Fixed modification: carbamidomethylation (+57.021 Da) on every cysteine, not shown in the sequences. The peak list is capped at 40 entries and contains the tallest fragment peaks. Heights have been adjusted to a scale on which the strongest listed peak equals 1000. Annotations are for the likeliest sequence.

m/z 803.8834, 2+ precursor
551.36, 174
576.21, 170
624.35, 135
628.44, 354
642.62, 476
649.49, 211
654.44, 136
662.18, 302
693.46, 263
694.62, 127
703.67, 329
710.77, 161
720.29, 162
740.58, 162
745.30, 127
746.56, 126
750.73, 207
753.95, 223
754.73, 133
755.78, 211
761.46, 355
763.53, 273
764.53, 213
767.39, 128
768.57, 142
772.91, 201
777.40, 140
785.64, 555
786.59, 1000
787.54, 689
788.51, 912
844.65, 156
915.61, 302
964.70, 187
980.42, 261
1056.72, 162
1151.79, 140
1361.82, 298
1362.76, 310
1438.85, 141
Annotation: y6 at 750.73, y8 at 964.70, y10++ at 576.21, y14 at 1438.85, y14++ at 720.29, y15++ at 755.78, b14 at 1361.82, b14 M+1 at 1362.76
Rank 1: PASGGSGEVDELFDVK
Confidence: 50%
Not ruled out: n/a

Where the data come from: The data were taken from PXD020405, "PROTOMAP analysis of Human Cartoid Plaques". The sample comes from Homo sapiens. Sample details: material: carotid atherosclerotic plaque tissue; clinical group: carotid atherosclerosis; method: SDS-PAGE in-gel tryptic digest, label-free LC-MS/MS; fraction: gel band 16. Protease: trypsin. Dissociation method: CID. Fragment m/z values are accurate only to about 0.5.